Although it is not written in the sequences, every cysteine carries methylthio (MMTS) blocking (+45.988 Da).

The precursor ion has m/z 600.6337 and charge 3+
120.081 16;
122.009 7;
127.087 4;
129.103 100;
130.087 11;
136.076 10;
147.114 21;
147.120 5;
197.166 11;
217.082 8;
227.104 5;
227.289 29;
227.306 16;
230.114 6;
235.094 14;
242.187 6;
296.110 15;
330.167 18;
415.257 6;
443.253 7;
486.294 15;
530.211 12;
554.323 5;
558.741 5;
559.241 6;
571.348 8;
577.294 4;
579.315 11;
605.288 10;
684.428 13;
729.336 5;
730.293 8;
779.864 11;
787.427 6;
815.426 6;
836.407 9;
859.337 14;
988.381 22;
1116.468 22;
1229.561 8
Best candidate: KITDIIKEEEASFCK 0.99
Explained intensity: 68%; Order not shown by the fragments: D4-I5, E10-A11, S12-F13
Fragment annotation: 129.103 y1-18 | 988.381 y8 | 1116.468 y9 | 147.114 y1 | 330.167 ITD internal | 120.081 Imm-F | 296.110 y2 | 859.337 y7 | 684.428 b6 | 530.211 y4 | 779.864 y13^2 | 130.087 y1-17 | 836.407 y14^2 | 217.082 TD internal | 1229.561 y10 | 730.293 y6 | 571.348 b5 | 443.253 ITDI internal | 559.241 y9^2 13C | 242.187 b2 | 558.741 y9^2 | 729.336 y12^2 | 554.323 b5-17

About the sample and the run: The sample derives from Arabidopsis thaliana. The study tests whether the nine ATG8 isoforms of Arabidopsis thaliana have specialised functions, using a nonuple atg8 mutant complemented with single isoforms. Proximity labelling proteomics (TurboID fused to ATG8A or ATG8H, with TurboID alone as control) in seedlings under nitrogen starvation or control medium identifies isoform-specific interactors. Experimental condition: strain: Col-0; material: seedlings, 7-day-old; extract: streptavidin pull-down of biotinylated proteins, on-bead trypsin digest. Proteolysis: trypsin. Data were collected with HCD fragmentation on Orbitrap Exploris 480.